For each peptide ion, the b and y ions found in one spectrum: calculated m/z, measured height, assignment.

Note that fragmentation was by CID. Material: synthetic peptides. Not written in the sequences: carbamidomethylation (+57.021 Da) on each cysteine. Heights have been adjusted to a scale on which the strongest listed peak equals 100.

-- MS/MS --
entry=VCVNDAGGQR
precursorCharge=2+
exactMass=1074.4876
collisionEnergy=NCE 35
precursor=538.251
# mz	rel. int.	assignment
175.119	2	y1
260.106	47	b2
302.146	1	y6++
303.178	2	y2
359.167	17	y7++
359.175	17	b3
360.199	9	y3
408.702	1	y8++
417.220	28	y4
473.218	5	b4
488.258	50	y5
488.717	50	y9++
588.245	12	b5
603.284	15	y6
659.282	5	b6
716.303	2	b7
717.327	65	y7
773.325	1	b8
816.396	100	y8
901.383	3	b9
976.427	2	y9

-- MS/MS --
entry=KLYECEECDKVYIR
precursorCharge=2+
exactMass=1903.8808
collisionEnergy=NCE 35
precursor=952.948
# mz	rel. int.	assignment
288.203	3	y2
405.250	3	b3
451.266	32	y3
476.708	1	b7++
534.292	4	b4
541.769	1	y8++
550.335	19	y4
606.290	1	y9++
614.236	1	b9++
678.284	100	b10++
678.430	100	y5
686.305	14	y10++
694.323	8	b5
727.818	2	b11++
750.827	7	y11++
793.457	14	y6
809.350	1	b12++
823.365	18	b6
832.358	96	y12++
865.892	5	b13++
888.900	56	y13++
1082.530	34	y8
1112.439	4	b8
1211.573	23	y9
1227.466	61	b9
1355.561	16	b10
1371.603	50	y10
1454.629	17	b11
1500.646	19	y11
1617.692	4	b12
1663.709	11	y12
1730.776	11	b13
1776.793	2	y13

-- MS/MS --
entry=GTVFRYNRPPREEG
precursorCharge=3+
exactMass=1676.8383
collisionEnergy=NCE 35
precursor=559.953
# mz	rel. int.	assignment
159.076	1	b2
205.082	1	y2
258.145	1	b3
281.161	1	b5++
294.143	1	y5++
334.124	1	y3
342.669	8	y6++
405.213	2	b4
419.714	3	b7++
420.720	4	y7++
477.741	10	y8++
490.226	10	y4
497.764	99	b8++
561.314	1	b5
587.278	11	y5
594.817	1	b10++
637.323	1	y10++
672.868	4	b11++
684.331	100	y6
710.858	2	y11++
724.378	3	b6
737.389	2	b12++
760.392	4	y12++
838.421	6	b7
840.432	2	y7
954.475	1	y8
994.522	1	b8
1188.627	1	b10
1344.728	1	b11

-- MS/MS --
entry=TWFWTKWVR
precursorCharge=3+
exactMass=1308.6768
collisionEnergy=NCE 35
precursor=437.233
# mz	rel. int.	assignment
137.597	1	y2++
175.119	1	y1
230.637	1	y3++
274.187	1	y2
288.134	14	b2
294.684	1	y4++
345.208	1	y5++
425.716	1	b6++
438.248	1	y6++
460.267	3	y3
511.782	100	y7++
518.756	1	b7++
568.290	1	b8++
588.362	1	y4
604.822	13	y8++
621.282	1	b4
689.409	2	y5
722.330	1	b5
850.425	1	b6
875.489	1	y6
1022.557	1	y7
1036.504	1	b7